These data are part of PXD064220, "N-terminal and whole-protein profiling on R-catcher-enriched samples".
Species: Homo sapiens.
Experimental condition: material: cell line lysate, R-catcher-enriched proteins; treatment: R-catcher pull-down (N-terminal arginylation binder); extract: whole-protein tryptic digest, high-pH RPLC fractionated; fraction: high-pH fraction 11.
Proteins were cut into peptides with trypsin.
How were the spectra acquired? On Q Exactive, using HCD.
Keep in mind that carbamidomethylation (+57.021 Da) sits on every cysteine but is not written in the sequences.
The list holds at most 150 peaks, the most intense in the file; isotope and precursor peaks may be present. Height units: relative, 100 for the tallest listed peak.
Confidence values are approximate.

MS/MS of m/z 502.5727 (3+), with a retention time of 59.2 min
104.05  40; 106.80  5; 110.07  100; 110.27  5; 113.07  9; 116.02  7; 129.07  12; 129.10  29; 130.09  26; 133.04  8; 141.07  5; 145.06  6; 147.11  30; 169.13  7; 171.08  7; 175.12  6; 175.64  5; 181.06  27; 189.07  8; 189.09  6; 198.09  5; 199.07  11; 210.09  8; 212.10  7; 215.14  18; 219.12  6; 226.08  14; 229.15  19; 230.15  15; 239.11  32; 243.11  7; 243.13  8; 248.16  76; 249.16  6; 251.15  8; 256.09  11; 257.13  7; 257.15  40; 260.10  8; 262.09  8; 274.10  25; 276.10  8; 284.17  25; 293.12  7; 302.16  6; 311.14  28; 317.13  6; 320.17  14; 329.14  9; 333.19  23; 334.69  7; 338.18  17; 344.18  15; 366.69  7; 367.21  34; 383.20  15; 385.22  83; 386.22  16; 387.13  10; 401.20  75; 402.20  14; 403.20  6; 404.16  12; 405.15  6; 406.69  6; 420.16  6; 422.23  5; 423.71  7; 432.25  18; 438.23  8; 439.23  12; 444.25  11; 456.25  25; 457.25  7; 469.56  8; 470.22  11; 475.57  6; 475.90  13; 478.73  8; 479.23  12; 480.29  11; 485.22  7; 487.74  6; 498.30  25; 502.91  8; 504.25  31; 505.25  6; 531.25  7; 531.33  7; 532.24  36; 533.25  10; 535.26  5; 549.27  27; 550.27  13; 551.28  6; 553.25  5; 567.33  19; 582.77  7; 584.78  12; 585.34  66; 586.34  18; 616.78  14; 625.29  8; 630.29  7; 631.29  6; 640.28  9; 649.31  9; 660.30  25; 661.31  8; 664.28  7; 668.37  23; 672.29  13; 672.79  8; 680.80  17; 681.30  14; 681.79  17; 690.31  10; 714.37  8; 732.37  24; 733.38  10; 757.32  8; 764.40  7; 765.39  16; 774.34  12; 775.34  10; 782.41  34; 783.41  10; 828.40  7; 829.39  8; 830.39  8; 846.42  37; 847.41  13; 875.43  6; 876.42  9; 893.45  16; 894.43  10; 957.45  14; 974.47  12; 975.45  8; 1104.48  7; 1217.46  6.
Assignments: 147.11 -> y1, 248.16 -> y2, 385.22 -> y3, 498.30 -> y4, 585.34 -> y5, 732.37 -> y6, 366.69 -> y6(2+), 846.42 -> y7, 423.71 -> y7(2+), 974.47 -> y8, 487.74 -> y8(2+), 625.29 -> y11(2+), 257.15 -> b2, 344.18 -> b3, 401.20 -> b4, 532.24 -> b5, 660.30 -> b6, 774.34 -> b7, 129.10 -> y1-18, 130.09 -> y1-17, 230.15 -> y2-18, 367.21 -> y3-18, 480.29 -> y4-18, 567.33 -> y5-18, 284.17 -> y5-18(2+), 668.37 -> y6-64, 334.69 -> y6-64(2+), 782.41 -> y7-64, 828.40 -> y7-18, 829.39 -> y7-17, 957.45 -> y8-17, 478.73 -> y8-18(2+), 479.23 -> y8-17(2+), 383.20 -> b4-18, 757.32 -> b7-17, 1104.48 -> b10-17, 229.15 -> a2, 504.25 -> a5, 145.06 -> internal SG, 189.07 -> internal GM, 239.11 -> internal HT, 243.11 -> internal QN, 251.15 -> internal IH, 260.10 -> internal MQ, 262.09 -> internal NM(ox), 276.10 -> internal SGM, 317.13 -> internal GMQ, 320.17 -> internal SIH-18, 338.18 -> internal SIH, 404.16 -> internal SGMQ, 439.23 -> internal SIHT, 485.22 -> internal M(ox)SIH, 104.05 -> imm(M), 110.07 -> imm(H), 249.16 -> y2+i, 386.22 -> y3+i, 402.20 -> b4+i, 533.25 -> b5+i, 586.34 -> y5+i, 661.31 -> b6+i, 733.38 -> y6+i, 775.34 -> b7+i, 783.41 -> y7-64+i, 847.41 -> y7+i
Interpretation: LE(me)SGMQNM(ox)SIHTK (fairly confident, 90%)
Elemental formula: C61H104N18O22S2; Monoisotopic mass: 1504.7014 Da; Matched intensity: 63%; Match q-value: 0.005; Protein: Keratin, type II cytoskeletal 8 (KRT8, P05787); Species: Homo sapiens; Precursor neutral mass: 1504.696 Da